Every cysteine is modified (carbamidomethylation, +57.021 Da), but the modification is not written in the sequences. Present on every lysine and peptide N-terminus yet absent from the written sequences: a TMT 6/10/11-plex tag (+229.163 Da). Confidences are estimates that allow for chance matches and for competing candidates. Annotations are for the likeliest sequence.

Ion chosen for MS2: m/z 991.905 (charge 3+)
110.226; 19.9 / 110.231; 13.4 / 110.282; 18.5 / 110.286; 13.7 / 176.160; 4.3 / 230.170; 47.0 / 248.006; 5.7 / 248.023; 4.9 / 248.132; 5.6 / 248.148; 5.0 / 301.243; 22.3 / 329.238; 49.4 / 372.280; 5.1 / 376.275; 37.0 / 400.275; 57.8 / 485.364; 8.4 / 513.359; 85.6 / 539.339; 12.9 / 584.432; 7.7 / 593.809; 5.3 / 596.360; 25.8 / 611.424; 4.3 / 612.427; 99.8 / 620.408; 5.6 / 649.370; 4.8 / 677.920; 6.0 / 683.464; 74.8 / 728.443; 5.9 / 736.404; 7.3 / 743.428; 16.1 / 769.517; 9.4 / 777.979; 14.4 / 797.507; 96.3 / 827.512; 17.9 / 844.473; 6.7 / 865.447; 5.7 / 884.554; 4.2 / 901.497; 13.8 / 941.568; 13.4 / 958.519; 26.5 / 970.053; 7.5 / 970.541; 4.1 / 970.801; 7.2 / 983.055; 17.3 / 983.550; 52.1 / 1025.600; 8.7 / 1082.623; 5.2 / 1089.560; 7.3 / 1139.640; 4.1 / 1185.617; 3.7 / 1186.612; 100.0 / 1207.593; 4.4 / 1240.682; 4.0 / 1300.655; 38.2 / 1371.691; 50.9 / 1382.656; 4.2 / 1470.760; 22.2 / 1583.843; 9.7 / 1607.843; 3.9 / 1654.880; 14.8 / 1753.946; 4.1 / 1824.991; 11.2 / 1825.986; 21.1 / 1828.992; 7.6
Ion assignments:
y1+	376.275
y4+	649.370
y5+	736.404
y6+	865.447
y9+	1207.593
b7++	620.408
b8++	677.920
b9++	728.443
b10++	777.979
b11++	827.512
b13++	941.568
intact tag	230.170
Leading candidate: TLKPLLDDTVVIDVQESGSEK
Confidence: probable, 90%
Modified residues: only the fixed ones | Formula: C123[13C]12H228N27[15N]3O43 | Monoisotopic mass: 2972.6890 Da | Backbone bonds with an ion: 11 of 20 | Source protein: Rhodanese-like domain-containing protein (DQK91_14105, A0A6P1ZFZ2) | Residues: 48-68 | Protein's organism: Oceanidesulfovibrio marinus
Probably mixed in: VALVANPMGGTFGYK, 2+, precursor 992.06. Ions: b2+ 400.275, b3+ 513.359, y2+ 539.339, y3+ 596.360, b4+ 612.427, b5+ 683.464, y4+ 743.428, b6+ 797.507, y5+ 844.473, y6+ 901.497, y7+ 958.519, b8+ 1025.600, b9+ 1082.623, y8+ 1089.560, b10+ 1139.640, y9+ 1186.612, b11+ 1240.682, y10+ 1300.655, y11+ 1371.691, y12+ 1470.760, y13+ 1583.843, b14+ 1607.843, y14+ 1654.880

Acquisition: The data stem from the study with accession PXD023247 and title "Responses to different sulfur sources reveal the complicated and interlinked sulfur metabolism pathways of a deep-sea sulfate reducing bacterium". The analysed material came from Oceanidesulfovibrio marinus. Experimental condition: run type: fraction series; strain: CS1; material: cells. Digested with trypsin. How were the spectra acquired? On Q Exactive Plus, using HCD.